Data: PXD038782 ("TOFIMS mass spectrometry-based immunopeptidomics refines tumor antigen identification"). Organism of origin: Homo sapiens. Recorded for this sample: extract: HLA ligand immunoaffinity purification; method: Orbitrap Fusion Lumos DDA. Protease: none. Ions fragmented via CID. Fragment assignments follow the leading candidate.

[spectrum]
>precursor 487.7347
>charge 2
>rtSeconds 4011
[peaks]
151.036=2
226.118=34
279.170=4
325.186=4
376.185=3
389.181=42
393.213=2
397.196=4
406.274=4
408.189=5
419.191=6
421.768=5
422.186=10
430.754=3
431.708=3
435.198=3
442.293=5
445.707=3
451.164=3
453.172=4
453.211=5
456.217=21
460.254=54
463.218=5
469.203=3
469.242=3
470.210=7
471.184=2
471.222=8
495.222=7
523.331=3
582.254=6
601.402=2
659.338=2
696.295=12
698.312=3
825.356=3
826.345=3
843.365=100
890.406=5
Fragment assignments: y2 (279.170), y3 (393.213), b4 (495.222), b5 (582.254), b6 (696.295), b7 (843.365), y3-NH3 (376.185), y4-NH3 (463.218), b7-H2O (825.356), b7-NH3 (826.345), int PYAS (419.191)
Likeliest peptide: YPYASNFL, probability 98%
Molecular formula: C48H63N9O13; Calculated mass: 973.4545 Da; Mass error: +0.3 ppm; Backbone bonds with an ion: 4 of 7; Measured neutral mass: 973.455 Da; Order not shown by the fragments: Y1-A4